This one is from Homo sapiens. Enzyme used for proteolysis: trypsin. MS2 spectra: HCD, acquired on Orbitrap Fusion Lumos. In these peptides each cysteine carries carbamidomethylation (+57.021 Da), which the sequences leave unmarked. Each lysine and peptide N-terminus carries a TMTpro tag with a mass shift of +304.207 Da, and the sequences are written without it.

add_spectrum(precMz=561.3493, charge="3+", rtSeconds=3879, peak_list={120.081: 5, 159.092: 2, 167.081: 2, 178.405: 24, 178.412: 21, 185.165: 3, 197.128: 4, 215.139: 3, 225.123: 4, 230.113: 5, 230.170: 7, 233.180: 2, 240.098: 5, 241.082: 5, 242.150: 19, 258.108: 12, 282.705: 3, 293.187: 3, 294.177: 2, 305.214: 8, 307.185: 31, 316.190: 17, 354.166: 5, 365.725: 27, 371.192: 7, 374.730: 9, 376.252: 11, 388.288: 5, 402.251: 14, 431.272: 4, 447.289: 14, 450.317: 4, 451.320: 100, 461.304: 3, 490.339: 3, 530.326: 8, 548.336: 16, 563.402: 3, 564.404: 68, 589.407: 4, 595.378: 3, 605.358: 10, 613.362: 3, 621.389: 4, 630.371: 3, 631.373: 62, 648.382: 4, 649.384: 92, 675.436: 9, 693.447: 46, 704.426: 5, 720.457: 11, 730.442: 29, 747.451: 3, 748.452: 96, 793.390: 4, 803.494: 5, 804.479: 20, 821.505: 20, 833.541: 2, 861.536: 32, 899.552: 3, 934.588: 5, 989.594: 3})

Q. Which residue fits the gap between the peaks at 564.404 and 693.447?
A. Gap: 129.043 | Match: glutamate (E) | Residue mass: 129.043

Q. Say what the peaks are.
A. 451.320: y1+; 564.404: y2+; 282.705: y2++; 693.447: y3+; 821.505: y4+; 934.588: y5+; 376.252: b1+; 447.289: b2+; 548.336: b3+; 649.384: b4+; 748.452: b5+; 861.536: b6+; 989.594: b7+; 675.436: y3-H2O+; 803.494: y4-H2O+; 804.479: y4-NH3+; 402.251: y4-H2O++; 530.326: b3-H2O+; 631.373: b4-H2O+; 730.442: b5-H2O+; 621.389: a4+; 720.457: a5+; 833.541: a6+; 230.113: int QE-CO; 240.098: int QE-H2O; 242.150: int LQ; 258.108: int QE; 371.192: int LQE; 305.214: cleaved tag

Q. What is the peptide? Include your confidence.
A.
1) AATTVLQELK (confidence 99%)

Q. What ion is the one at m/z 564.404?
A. Identity of m/z 564.404: y2+ - the last 2 residues (LK), charge 1+.

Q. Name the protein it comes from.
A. Double-stranded RNA-binding protein Staufen homolog 2 (STAU2, Q9NUL3), residues 264 to 273.

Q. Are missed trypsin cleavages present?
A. None present.

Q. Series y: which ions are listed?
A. y1, y2, y3, y4 and y5.